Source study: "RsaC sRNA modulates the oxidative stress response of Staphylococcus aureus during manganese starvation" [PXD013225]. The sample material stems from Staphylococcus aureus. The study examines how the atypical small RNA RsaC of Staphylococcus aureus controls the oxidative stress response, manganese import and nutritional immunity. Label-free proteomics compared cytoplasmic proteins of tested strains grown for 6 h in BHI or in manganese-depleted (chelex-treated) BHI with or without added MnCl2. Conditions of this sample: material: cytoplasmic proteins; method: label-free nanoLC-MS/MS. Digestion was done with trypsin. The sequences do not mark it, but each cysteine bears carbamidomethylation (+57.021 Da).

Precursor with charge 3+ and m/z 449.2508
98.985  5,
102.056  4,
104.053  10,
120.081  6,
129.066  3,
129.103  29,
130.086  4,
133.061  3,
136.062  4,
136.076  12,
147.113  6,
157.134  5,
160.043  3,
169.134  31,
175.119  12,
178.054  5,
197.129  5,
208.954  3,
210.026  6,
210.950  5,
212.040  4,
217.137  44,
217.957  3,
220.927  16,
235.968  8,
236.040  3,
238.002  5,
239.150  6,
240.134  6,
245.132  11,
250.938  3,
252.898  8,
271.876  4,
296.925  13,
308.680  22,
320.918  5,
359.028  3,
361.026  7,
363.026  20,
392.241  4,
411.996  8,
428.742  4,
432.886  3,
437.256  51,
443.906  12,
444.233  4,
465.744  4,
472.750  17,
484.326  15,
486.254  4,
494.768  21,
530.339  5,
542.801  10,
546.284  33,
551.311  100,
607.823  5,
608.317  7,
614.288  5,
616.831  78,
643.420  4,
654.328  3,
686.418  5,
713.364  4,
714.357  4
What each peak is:
y10^2: 551.311
y11^2: 616.831
y8^2: 437.256
a2: 217.137
y9^2: 494.768
y1: 175.119
b2: 245.132
M immonium: 104.053
y10-NH3^2: 542.801
y11-NH3^2: 608.317
y11-H2O^2: 607.823
y9-NH3^2: 486.254
y8-NH3^2: 428.742
What it could be: {"IMLDGKRGTAQR": "90%"}
Modifications: none
Monoisotopic mass: 1344.7296 Da
Precursor mass error: +0.7 ppm
Intensity explained: 47%
Species: Staphylococcus aureus
Residues the ladder does not order: G5-Q11